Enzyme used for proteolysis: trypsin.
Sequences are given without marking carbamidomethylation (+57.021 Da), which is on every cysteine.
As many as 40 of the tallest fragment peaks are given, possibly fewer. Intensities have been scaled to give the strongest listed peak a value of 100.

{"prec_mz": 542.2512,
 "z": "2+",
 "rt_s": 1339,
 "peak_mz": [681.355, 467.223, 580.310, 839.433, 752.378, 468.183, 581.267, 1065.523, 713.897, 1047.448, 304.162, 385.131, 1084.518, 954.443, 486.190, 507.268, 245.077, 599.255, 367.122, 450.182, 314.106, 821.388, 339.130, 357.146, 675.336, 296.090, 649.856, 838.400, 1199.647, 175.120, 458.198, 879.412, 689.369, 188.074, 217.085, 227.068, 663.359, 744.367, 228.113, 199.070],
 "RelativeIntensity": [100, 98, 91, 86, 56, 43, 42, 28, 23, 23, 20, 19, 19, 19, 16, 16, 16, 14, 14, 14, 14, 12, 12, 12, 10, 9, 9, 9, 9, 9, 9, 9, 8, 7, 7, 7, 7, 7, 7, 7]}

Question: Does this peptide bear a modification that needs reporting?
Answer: Modifications to report: none.

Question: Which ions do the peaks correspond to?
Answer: y1 175.12, y2 304.16, y3 467.22, y4 580.31, y5 681.36, y7 839.43, y8 954.44, b2 245.08, y5-H2O 663.36, b2-H2O 227.07, b4-H2O 385.13, b5-H2O 486.19, a2 217.09

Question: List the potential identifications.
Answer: EDSATLYER [99%]

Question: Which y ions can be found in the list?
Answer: y1, y2, y3, y4, y5, y7 and y8.

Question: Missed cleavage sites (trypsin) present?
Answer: None.